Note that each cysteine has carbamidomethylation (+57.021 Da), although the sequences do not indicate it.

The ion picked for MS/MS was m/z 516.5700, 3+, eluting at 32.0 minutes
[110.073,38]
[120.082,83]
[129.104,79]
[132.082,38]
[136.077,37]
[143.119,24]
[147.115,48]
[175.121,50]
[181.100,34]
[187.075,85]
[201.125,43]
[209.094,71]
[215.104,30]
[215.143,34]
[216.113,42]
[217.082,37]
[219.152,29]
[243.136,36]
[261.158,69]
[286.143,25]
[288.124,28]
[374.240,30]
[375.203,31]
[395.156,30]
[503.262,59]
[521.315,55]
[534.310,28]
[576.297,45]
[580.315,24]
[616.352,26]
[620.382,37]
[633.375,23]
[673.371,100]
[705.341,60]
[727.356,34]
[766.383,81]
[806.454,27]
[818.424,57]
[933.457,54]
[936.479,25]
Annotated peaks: {"110.073": "imm H", "175.121": "y1", "216.113": "a2", "727.356": "y6"}
Proposed sequence: GWDMTMVTHDQAR (confidence 40%); or none of these (confidence 60%)
Precursor neutral mass: 1546.688 Da

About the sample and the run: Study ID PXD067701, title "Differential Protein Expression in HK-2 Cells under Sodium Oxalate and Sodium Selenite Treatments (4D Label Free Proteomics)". The biological source of the sample is Homo sapiens. Protease: trypsin. The peptide ions were fragmented by HCD; the mass spectrometer was Q Exactive.